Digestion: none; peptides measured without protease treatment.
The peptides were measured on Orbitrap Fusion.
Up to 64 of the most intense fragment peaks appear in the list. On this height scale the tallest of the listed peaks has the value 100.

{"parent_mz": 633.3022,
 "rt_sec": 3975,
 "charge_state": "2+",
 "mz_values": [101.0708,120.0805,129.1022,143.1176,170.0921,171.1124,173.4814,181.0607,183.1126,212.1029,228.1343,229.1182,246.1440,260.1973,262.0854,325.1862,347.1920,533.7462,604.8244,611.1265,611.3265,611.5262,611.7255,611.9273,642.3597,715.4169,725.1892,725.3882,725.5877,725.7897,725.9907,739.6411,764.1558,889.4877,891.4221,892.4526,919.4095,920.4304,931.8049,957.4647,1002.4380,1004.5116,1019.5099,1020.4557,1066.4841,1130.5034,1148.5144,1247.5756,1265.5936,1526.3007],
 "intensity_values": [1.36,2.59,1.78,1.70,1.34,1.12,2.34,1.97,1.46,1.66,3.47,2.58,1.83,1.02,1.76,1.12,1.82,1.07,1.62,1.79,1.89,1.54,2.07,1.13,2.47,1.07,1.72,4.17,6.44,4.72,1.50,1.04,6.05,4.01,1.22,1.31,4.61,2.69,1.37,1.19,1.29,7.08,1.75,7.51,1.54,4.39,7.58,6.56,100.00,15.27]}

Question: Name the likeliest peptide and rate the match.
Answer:
1. NM(+15.99)DWRSLTQV - 99%

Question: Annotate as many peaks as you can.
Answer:
  101.0708 imm Q
  228.1343 y2-H2O
  229.1182 y2-NH3
  246.1440 y2
  262.0854 b2
  347.1920 y3
  889.4877 y7
  919.4095 b7
  1002.4380 b8-H2O
  1004.5116 y8
  1020.4557 b8
  1130.5034 b9-H2O
  1148.5144 b9
  1265.5936 parent

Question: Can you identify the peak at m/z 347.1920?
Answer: m/z 347.1920, ion y3, the last 3 residues (TQV), charge 1+.